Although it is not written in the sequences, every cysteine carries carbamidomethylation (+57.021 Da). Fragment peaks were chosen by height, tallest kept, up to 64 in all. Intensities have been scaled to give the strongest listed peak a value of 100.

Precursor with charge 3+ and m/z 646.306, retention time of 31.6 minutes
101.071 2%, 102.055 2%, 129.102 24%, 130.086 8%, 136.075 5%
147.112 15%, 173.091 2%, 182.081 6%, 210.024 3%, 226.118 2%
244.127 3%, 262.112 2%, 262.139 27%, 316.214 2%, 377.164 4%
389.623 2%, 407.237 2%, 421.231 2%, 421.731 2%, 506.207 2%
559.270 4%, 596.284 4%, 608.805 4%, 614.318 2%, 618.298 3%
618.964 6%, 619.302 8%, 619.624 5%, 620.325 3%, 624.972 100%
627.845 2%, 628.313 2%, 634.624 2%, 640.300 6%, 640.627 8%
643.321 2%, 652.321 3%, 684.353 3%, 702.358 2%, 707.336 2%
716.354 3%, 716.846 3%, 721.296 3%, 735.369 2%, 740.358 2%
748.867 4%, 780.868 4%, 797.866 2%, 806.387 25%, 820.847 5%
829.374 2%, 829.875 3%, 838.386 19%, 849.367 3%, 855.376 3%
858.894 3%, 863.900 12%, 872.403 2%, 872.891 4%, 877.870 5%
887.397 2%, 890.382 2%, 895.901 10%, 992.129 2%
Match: RSLEQARM(+15.99)EVSQEDDK 0.99
Mods: oxidation on M8 | Matched intensity: 65% | Backbone bonds with an ion: 9 of 15 | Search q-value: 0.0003 | Source protein: Citron Rho-interacting kinase (CIT, O14578) | Residues: 519-534 | Organism: Homo sapiens | Measured neutral mass: 1935.896 Da
Fragment ions: p-CH4SO(3+) = 624.972, y2 = 262.139, y1-H2O = 129.102, b14(2+) = 838.386, y1 = 147.112, b15(2+) = 895.901, p-NH3(3+) = 640.627, y1-NH3 = 130.086, p-H2O(3+) = 640.300, b9(2+) = 559.270, b10(2+) = 608.805, y3 = 377.164, b13(2+) = 780.868, b12(2+) = 716.354, y2-H2O = 244.127, b11(2+) = 652.321, y6 = 721.296, b14-NH3(2+) = 829.875, Imm-Q = 101.071, Imm-E = 102.055, b15-NH3(2+) = 887.397, y4 = 506.207, b11-H2O(2+) = 643.321, b5 = 614.318, b7(2+) = 421.231, b14-H2O(2+) = 829.374, b12-H2O(2+) = 707.336

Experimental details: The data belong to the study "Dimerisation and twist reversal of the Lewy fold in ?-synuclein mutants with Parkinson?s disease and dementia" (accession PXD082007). Biological source: Homo sapiens. Proteins were digested with trypsin. Fragmentation method: HCD.